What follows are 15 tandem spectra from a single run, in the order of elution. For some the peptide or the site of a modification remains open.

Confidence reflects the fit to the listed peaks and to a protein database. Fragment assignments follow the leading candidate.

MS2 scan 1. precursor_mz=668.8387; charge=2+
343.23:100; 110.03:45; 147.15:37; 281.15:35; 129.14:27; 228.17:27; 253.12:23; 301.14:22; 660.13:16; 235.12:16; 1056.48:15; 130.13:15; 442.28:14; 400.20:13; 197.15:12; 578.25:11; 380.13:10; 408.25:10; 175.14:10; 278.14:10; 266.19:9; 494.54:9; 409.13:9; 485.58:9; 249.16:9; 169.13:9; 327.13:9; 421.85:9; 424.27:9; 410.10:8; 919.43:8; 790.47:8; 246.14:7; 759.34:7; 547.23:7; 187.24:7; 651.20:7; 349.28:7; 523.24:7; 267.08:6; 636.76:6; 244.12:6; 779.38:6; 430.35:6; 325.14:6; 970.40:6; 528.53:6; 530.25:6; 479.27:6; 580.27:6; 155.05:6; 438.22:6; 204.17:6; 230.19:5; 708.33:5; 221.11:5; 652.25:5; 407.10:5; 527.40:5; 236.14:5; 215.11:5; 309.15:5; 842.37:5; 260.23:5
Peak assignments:
| m/z | ion |
|---|---|
| 147.15 | y1 +K |
| 278.14 | y2 +M |
| 349.28 | y3 +A |
| 578.25 | y5 +TQ |
| 790.47 | y7 +LV |
| 919.43 | y8 +E |
| 1056.48 | y9 +H |
| 281.15 | b2 +HE[+14.0157] |
| 547.23 | b4 +HE |
| 759.34 | b6 +LV |
| 380.13 | b6^2+ |
| 129.14 | y1-18 |
| 400.20 | b3-18 |
| 842.37 | b7-18 |
| 970.40 | b8-18 |
| 253.12 | a2 |
Best match: HE[+14.0157]HELVTQAMK
How sure: 0.90

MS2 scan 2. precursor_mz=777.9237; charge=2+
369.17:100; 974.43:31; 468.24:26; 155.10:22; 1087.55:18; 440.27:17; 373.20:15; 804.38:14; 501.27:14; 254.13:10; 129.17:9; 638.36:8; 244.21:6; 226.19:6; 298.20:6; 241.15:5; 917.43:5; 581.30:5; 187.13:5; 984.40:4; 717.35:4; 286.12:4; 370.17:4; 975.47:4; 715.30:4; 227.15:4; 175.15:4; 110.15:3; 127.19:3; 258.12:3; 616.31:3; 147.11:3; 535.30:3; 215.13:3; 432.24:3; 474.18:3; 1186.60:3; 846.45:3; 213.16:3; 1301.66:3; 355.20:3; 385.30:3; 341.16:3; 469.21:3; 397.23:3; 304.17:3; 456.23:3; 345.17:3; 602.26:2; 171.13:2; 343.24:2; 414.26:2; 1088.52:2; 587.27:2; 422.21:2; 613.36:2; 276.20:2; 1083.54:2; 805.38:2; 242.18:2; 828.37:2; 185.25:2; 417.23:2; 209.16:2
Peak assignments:
| m/z | ion |
|---|---|
| 147.11 | y1 +K |
| 276.20 | y2 +E |
| 373.20 | y3 +P |
| 501.27 | y4 +K |
| 616.31 | y5 +D |
| 717.35 | y6 +T |
| 804.38 | y7 +S |
| 917.43 | y8 +I |
| 974.43 | y9 +G |
| 1087.55 | y10 +L |
| 1186.60 | y11 +V |
| 1301.66 | y12 +D |
| 155.10 | b2 +[+26.0157]-AG |
| 254.13 | b3 +V |
| 369.17 | b4 +D |
| 468.24 | b5 +V |
| 581.30 | b6 +L |
| 638.36 | b7 +G |
| 129.17 | y1-18 |
| 258.12 | y2-18 |
| 355.20 | y3-18 |
| 127.19 | a2 |
| 226.19 | a3 |
| 341.16 | a4 |
| 440.27 | a5 |
| 370.17 | b4 M+1 |
| 469.21 | b5 M+1 |
| 805.38 | y7 M+1 |
| 975.47 | y9 M+1 |
| 1088.52 | y10 M+1 |
Best match: [+26.0157]-AGVDVLGISTDKPEK
How sure: 0.90

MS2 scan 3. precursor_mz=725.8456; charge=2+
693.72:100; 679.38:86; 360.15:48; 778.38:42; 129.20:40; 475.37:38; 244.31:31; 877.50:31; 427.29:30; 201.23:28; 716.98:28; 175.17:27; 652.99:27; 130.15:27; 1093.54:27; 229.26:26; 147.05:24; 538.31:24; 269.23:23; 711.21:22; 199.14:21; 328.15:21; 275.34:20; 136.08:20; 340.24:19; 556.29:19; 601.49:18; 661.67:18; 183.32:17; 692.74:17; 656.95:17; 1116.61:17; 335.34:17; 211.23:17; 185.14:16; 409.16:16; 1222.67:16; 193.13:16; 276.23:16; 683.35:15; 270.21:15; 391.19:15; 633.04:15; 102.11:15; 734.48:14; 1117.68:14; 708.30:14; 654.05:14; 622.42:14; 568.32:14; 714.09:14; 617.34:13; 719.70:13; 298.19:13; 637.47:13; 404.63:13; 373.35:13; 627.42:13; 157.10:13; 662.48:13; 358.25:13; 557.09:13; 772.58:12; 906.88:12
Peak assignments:
| m/z | ion |
|---|---|
| 175.17 | y1 +R |
| 360.15 | y3 +GQ |
| 475.37 | y4 +N[+0.9840] |
| 622.42 | y5 +F |
| 679.38 | y6 +G |
| 778.38 | y7 +V |
| 877.50 | y8 +V |
| 1093.54 | y10 +SE |
| 1222.67 | y11 +E |
| 229.26 | b2 +EV |
| 358.25 | b3 +E |
| 157.10 | y1-18 |
| 211.23 | b2-18 |
| 340.24 | b3-18 |
| 427.29 | b4-18 |
| 556.29 | b5-18 |
| 102.11 | a1 |
| 201.23 | a2 |
| 716.98 | precursor-18^2+ |
Best match: EVESEVVGFN[+0.9840]GQR
How sure: 0.98

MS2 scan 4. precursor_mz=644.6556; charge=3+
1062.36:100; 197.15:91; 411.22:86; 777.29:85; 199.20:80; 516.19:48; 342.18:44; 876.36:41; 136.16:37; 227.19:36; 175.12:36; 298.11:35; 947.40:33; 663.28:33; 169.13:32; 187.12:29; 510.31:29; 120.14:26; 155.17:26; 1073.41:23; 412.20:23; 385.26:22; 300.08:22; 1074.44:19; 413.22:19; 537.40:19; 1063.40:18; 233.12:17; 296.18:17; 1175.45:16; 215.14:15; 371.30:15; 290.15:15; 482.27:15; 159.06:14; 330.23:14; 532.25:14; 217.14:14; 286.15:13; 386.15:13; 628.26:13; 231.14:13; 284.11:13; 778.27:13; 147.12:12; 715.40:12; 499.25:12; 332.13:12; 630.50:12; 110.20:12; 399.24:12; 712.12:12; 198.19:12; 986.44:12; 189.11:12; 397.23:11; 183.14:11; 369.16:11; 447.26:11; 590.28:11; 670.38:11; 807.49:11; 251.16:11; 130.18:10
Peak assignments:
| m/z | ion |
|---|---|
| 147.12 | y1 +K |
| 284.11 | y2 +H |
| 385.26 | y3 +T |
| 532.25 | y4 +F |
| 986.44 | y8 |
| 1073.41 | y9 +S |
| 537.40 | y9^2+ |
| 630.50 | y11^2+ +SV |
| 712.12 | y12^2+ +Y |
| 197.15 | b2 +[+26.0157]-LG |
| 296.18 | b3 +V |
| 411.22 | b4 +D |
| 510.31 | b5 +V |
| 169.13 | a2 |
| 482.27 | a5 |
| 110.20 | imm. H |
| 120.14 | imm. F |
| 136.16 | imm. Y |
| 412.20 | b4 M+1 |
| 1074.44 | y9 M+1 |
Best match: [+26.0157]-LGVDVYSVSTDTHFTHK
How sure: 0.90

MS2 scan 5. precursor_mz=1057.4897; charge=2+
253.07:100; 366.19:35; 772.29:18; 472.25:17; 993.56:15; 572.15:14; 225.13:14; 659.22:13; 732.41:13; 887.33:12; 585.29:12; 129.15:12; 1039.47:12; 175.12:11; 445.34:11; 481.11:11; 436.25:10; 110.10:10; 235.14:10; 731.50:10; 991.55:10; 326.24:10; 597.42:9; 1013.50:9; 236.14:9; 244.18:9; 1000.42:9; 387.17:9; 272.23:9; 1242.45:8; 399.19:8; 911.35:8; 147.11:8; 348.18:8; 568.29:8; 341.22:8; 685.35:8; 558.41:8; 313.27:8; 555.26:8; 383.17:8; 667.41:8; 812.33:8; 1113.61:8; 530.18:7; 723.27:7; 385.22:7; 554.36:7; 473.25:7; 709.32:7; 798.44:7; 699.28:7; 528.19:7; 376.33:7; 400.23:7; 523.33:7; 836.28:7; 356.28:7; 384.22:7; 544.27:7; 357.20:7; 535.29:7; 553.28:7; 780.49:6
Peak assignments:
| m/z | ion |
|---|---|
| 175.12 | y1 +R |
| 723.27 | y6 |
| 836.28 | y7 +I |
| 253.07 | b2 +DH |
| 366.19 | b3 +L |
| 481.11 | b4 +N[+0.9840] |
| 709.32 | b7 +GNG |
| 235.14 | b2-18 |
| 348.18 | b3-18 |
| 225.13 | a2 |
| 110.10 | imm. H |
Best match: DHLN[+0.9840]GNGVEIIDISPM[+15.9949]GC[+57.0215]R
How sure: 0.80
Competing matches: DHLNGN[+0.9840]GVEIIDISPM[+15.9949]GC[+57.0215]R (confidence 0.20)

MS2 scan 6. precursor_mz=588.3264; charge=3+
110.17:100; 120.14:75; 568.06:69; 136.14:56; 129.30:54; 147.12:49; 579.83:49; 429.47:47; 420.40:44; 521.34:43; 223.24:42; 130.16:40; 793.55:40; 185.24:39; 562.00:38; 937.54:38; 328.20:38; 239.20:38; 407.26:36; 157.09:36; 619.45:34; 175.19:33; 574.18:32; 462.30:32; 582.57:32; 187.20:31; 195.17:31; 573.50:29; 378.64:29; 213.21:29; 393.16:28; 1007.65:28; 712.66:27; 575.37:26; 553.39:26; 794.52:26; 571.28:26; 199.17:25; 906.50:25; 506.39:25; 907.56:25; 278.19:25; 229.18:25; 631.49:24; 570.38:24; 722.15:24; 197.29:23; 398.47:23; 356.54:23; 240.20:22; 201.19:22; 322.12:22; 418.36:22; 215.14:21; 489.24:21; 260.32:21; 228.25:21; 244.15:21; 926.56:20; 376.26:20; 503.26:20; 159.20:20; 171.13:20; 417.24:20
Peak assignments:
| m/z | ion |
|---|---|
| 147.12 | y1 +K |
| 260.32 | y2 +L |
| 793.55 | y6 |
| 906.50 | y7 +L |
| 1007.65 | y8 +T |
| 185.24 | b2 +[+26.0157]-TG |
| 322.12 | b3 +H |
| 393.16 | b4 +A |
| 197.29 | b4^2+ |
| 506.39 | b5 +L |
| 619.45 | b6 +L |
| 429.47 | b8^2+ +HT |
| 631.49 | b11^2+ +LYQ |
| 712.66 | y12-18^2+ |
| 157.09 | a2 |
| 378.64 | b7^2+ or b10^3+ |
| 420.40 | y10^3+ or b8-18^2+ |
| 582.57 | precursor-18^3+ |
| 110.17 | imm. H |
| 136.14 | imm. Y |
| 794.52 | y6 M+1 |
Best match: [+26.0157]-TGHALLHTLYQQNLK
How sure: 0.80
Competing matches: anything else (confidence 0.20)

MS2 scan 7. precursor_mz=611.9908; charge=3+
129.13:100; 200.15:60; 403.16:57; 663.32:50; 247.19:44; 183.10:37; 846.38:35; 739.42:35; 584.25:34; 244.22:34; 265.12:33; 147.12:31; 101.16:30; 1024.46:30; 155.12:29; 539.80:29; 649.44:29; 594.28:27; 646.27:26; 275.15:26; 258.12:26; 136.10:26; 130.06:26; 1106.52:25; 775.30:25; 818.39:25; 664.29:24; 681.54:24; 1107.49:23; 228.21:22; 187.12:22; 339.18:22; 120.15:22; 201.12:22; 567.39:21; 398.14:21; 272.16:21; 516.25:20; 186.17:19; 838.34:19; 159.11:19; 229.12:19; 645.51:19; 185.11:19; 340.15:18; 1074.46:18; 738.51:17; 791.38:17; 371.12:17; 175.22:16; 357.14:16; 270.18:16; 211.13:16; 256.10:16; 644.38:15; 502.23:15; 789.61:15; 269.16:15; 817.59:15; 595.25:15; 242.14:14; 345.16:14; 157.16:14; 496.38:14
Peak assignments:
| m/z | ion |
|---|---|
| 147.12 | y1 +K |
| 403.16 | y3 +LE[+14.0157] |
| 663.32 | y5 +PY |
| 791.38 | y6 +K |
| 496.38 | y8^2+ +SL |
| 1106.52 | y9 +D |
| 681.54 | y12^2+ +AAI |
| 789.61 | y14^2+ +TD |
| 818.39 | y15^2+ +G |
| 200.15 | b3 +AGA |
| 272.16 | y2-18 |
| 101.16 | a2 |
| 516.25 | a7 |
| 129.13 | b2 or y1-18 |
| 646.27 | y11^2+ or y5-17 |
| 136.10 | imm. Y |
| 664.29 | y5 M+1 |
Best match: AGAGTDAAIDSLKPYLE[+14.0157]K
How sure: 0.70
Competing matches: anything else (confidence 0.30)

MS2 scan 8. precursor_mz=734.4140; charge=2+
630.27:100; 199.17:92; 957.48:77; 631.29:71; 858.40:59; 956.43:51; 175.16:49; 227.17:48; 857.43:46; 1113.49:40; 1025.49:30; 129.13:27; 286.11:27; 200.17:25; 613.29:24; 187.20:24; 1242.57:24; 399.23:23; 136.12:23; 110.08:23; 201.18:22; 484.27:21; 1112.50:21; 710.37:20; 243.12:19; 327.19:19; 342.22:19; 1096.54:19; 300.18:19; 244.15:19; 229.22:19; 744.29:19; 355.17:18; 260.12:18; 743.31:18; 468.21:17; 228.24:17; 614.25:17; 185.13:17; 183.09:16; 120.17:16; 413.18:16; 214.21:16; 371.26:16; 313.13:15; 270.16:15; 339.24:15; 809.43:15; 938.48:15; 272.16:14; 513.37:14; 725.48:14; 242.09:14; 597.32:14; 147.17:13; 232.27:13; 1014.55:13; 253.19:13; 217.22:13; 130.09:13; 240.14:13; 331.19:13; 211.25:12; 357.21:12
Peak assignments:
| m/z | ion |
|---|---|
| 175.16 | y1 +R |
| 630.27 | y5 |
| 743.31 | y6 +I |
| 858.40 | y7 +N[+0.9840] |
| 957.48 | y8 +V |
| 1113.49 | y10 +GV |
| 227.17 | b2 +LL |
| 355.17 | b3 +Q |
| 286.11 | y2-18 |
| 613.29 | y5-17 |
| 1096.54 | y10-17 |
| 199.17 | a2 |
| 327.19 | a3 |
Best match: LLQGVVN[+0.9840]IPTQER
How sure: 0.40
Competing matches: LLQGVVNIPTQ[+0.9840]ER (confidence 0.35); LLQ[+0.9840]GVVNIPTQER (confidence 0.15); anything else (confidence 0.10)

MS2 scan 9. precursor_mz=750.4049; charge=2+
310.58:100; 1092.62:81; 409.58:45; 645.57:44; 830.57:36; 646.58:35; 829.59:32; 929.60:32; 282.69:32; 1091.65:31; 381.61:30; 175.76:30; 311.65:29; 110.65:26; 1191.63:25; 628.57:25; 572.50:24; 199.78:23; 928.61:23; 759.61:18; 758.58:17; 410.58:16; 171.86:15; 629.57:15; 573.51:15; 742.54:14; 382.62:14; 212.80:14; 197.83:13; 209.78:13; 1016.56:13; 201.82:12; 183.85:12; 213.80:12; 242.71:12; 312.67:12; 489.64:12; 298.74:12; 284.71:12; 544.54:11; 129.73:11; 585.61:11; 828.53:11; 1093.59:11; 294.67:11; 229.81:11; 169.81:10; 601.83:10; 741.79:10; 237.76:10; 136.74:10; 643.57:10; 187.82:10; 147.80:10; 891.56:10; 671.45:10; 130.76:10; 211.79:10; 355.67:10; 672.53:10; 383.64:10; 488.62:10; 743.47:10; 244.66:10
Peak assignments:
| m/z | ion |
|---|---|
| 645.57 | y5 |
| 758.58 | y6 +L |
| 829.59 | y7 +A |
| 928.61 | y8 +V |
| 1091.65 | y9 +Y |
| 409.58 | b4 |
| 572.50 | b5 +Y |
| 671.45 | b6 +V |
| 742.54 | b7 +A |
| 628.57 | y5-17 |
| 544.54 | a5 |
| 741.79 | precursor-18^2+ |
| 410.58 | b4 M+1 |
Best match: N[+0.9840]GHVYVALPPLYR
How sure: 0.95

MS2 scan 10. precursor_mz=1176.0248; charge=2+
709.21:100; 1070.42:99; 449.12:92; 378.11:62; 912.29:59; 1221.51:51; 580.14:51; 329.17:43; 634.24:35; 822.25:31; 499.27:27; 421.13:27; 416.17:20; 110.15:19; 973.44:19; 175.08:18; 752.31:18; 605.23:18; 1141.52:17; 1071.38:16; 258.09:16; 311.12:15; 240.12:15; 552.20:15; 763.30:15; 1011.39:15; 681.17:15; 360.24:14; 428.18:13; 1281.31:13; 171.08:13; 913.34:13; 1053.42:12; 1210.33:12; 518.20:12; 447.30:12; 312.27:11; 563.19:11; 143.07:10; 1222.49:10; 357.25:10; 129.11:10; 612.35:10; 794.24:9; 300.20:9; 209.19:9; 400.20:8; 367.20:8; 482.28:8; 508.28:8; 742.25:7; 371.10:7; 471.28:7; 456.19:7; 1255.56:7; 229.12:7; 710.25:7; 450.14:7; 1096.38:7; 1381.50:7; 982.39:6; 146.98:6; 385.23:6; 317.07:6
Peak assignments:
| m/z | ion |
|---|---|
| 175.08 | y1 +R |
| 329.17 | y3 +PG |
| 416.17 | y4 +S |
| 563.19 | y5 +F |
| 634.24 | y6 +A |
| 763.30 | y7 +E |
| 973.44 | y9 +PL |
| 1070.42 | y10 +P |
| 1141.52 | y11 +A |
| 1255.56 | y12 +N |
| 378.11 | b3 +C[+39.9949]PH |
| 449.12 | b4 +A |
| 580.14 | b5 +M |
| 709.21 | b6 +E |
| 822.25 | b7 +I |
| 982.39 | b8 +C[+57.0215] |
| 1096.38 | b9 +N |
| 1210.33 | b10 +N |
| 1281.31 | b11 +A |
| 311.12 | y3-18 |
| 1053.42 | y10-17 |
| 421.13 | a4 |
| 552.20 | a5 |
| 681.17 | a6 |
| 794.24 | a7 |
| 110.15 | imm. H |
| 450.14 | b4 M+1 |
| 710.25 | b6 M+1 |
| 1071.38 | y10 M+1 |
Best match: C[+39.9949]PHAMEIC[+57.0215]NNAPPLEAFSPGR
How sure: 0.70
Competing matches: anything else (confidence 0.30)

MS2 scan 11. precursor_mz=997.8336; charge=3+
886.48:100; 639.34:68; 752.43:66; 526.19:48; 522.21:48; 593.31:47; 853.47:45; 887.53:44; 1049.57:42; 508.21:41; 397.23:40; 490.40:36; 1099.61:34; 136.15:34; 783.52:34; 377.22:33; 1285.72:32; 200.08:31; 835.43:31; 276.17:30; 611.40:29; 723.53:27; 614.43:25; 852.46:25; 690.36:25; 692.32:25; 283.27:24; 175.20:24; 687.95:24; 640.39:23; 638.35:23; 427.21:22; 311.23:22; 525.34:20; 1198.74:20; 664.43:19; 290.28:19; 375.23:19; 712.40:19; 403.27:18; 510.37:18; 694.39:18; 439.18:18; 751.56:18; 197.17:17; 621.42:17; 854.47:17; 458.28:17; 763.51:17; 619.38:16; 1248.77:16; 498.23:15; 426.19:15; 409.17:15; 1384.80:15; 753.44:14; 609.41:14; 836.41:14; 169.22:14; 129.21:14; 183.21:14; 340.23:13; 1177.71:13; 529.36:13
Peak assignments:
| m/z | ion |
|---|---|
| 276.17 | y2 +EK |
| 377.22 | y3 +T |
| 490.40 | y4 +I |
| 619.38 | y5 +E |
| 690.36 | y6 +A |
| 886.48 | y8 +PV |
| 1049.57 | y9 +Y |
| 525.34 | y9^2+ |
| 1177.71 | y10 +Q |
| 1248.77 | y11 +A |
| 340.23 | b3 +N[+0.9840]SH |
| 427.21 | b4 +S |
| 526.19 | b5 +V |
| 639.34 | b6 +I |
| 752.43 | b7 +I |
| 853.47 | b8 +T |
| 614.43 | b12^2+ |
| 687.95 | b13^2+ +M[+15.9949] |
| 723.53 | b14^2+ +A |
| 129.21 | y1-18 |
| 409.17 | b4-18 |
| 508.21 | b5-18 |
| 621.42 | b6-18 |
| 835.43 | b8-18 |
| 498.23 | a5 |
| 136.15 | imm. Y |
| 640.39 | b6 M+1 |
| 753.44 | b7 M+1 |
| 854.47 | b8 M+1 |
| 887.53 | y8 M+1 |
Best match: N[+0.9840]SHSVIITPGYGM[+15.9949]AVAQAQYPVAEITEK
How sure: 0.98

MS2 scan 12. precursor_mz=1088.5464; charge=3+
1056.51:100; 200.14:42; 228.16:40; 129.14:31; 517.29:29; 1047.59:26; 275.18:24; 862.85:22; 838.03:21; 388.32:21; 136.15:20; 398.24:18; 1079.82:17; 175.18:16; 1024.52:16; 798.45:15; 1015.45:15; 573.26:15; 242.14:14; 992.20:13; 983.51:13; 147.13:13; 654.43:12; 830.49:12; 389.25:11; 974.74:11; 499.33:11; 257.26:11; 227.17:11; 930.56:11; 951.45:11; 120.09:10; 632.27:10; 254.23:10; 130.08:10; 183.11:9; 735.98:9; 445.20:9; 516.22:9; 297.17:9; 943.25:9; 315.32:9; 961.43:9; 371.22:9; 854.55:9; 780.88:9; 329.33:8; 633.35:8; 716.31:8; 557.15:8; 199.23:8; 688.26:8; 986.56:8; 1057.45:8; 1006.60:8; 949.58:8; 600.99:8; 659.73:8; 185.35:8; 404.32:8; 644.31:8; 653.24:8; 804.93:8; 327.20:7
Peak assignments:
| m/z | ion |
|---|---|
| 175.18 | y1 +R |
| 983.51 | y8 |
| 257.26 | b2 +QQ |
| 129.14 | b2^2+ |
| 632.27 | b5 +LM[+15.9949]D |
| 780.88 | b13^2+ |
| 371.22 | y3-18 |
| 499.33 | y4-18 or b4-18 |
| 517.29 | y4 or b4 |
| 716.31 | y18^3+ or b12^2+ |
| 120.09 | imm. F |
Best match: QQLM[+15.9949]DIVWSDAQETFDRTVDTHIKTLR picked at isotope +1
How sure: 0.40
Competing matches: anything else (confidence 0.60)

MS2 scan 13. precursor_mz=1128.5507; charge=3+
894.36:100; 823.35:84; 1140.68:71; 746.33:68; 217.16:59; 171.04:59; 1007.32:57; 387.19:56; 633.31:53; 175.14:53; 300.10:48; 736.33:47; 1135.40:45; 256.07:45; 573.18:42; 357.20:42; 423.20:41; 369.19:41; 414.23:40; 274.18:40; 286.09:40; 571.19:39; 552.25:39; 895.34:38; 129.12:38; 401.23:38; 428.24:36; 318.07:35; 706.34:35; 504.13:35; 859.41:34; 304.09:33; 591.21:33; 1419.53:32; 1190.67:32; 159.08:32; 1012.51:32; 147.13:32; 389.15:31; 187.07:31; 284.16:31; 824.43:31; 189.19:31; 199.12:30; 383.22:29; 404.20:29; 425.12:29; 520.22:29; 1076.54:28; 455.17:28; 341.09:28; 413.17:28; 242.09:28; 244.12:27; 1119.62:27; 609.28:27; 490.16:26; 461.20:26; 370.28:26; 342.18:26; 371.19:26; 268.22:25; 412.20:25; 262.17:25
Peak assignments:
| m/z | ion |
|---|---|
| 175.14 | y1 +R |
| 423.20 | y3 +TF |
| 552.25 | y4 +E |
| 736.33 | y6 +AL |
| 823.35 | y7 +S |
| 412.20 | y7^2+ |
| 894.36 | y8 +A |
| 1012.51 | y18^2+ |
| 1076.54 | y19^2+ +E |
| 1190.67 | y21^2+ +VQ[+0.9840] |
| 217.16 | b2 +TD |
| 318.07 | b3 +T |
| 520.22 | b5 +SD |
| 591.21 | b6 +A |
| 706.34 | b7 +D |
| 304.09 | y2-18 |
| 300.10 | b3-18 |
| 573.18 | b6-18 |
| 824.43 | y7 M+1 |
| 895.34 | y8 M+1 |
Best match: TDTSDADGQIVQ[+0.9840]ERPVTFSAEQLASALETFR
How sure: 0.40
Competing matches: TDTSDADGQIVQERPVTFSAEQLASALETFR picked at isotope +1 (confidence 0.25); TDTSDADGQIVQERPVTFSAEQ[+0.9840]LASALETFR (confidence 0.15); TDTSDADGQ[+0.9840]IVQERPVTFSAEQLASALETFR (confidence 0.10)

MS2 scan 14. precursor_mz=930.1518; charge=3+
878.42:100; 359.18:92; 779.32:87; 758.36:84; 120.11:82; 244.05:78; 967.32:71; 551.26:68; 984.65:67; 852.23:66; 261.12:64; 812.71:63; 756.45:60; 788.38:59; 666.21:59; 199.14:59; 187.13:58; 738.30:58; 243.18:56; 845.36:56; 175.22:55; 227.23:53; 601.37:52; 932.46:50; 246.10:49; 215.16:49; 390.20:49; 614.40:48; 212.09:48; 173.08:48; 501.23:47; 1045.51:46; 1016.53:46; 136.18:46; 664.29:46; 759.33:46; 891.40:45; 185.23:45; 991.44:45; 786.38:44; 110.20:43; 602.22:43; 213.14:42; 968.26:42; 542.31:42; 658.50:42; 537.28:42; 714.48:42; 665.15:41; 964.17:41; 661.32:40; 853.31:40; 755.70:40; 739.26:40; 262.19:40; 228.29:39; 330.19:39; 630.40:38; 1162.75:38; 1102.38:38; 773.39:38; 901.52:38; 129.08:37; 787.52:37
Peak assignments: -
Best match: no peptide assigned

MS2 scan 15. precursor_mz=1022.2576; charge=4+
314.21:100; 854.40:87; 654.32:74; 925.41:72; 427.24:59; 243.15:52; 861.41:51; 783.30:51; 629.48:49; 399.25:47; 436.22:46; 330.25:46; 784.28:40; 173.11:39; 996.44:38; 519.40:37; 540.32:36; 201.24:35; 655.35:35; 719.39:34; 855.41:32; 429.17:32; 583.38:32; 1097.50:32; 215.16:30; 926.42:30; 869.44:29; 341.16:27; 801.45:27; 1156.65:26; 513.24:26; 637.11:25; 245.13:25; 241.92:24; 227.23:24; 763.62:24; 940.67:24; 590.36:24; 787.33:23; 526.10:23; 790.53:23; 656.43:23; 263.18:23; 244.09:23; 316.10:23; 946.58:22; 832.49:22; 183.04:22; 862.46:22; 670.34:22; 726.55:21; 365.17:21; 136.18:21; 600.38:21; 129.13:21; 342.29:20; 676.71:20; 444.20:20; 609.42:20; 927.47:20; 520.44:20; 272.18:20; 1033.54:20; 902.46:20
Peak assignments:
| m/z | ion |
|---|---|
| 583.38 | y5 |
| 654.32 | y6 +A |
| 783.30 | y7 +E |
| 854.40 | y8 +A |
| 925.41 | y9 +A |
| 996.44 | y10 +A |
| 1097.50 | y11 +T |
| 763.62 | y15^2+ |
| 243.15 | b2 +LE |
| 314.21 | b3 +A |
| 427.24 | b4 +L |
| 540.32 | b5 +L |
| 801.45 | b7 +NF |
| 1156.65 | b10 +QQV |
| 129.13 | y1-18 |
| 215.16 | a2 |
| 655.35 | y6 M+1 |
| 855.41 | y8 M+1 |
| 926.42 | y9 M+1 |
Best match: LEALLNFQQVTLDLTGLDM[+15.9949]ASASLLDEATAAAEAM[+31.9898]AMAK
How sure: 0.20
Competing matches: LEALLNFQQVTLDLTGLDM[+15.9949]ASASLLDEATAAAEAMAM[+31.9898]AK (confidence 0.15); anything else (confidence 0.65)

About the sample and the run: Sampled organism(s): Salmonella phage SPN3US. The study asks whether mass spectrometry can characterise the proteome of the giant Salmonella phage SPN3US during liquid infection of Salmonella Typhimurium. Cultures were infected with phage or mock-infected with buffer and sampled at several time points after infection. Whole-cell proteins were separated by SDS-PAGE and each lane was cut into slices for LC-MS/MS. Experimental condition: material: cells; medium: M9CA medium with glucose. Peptides were produced with trypsin as the protease. Tandem mass spectra were obtained on Orbitrap Fusion Lumos. Fragment masses are of low resolution, good to about 0.5 m/z.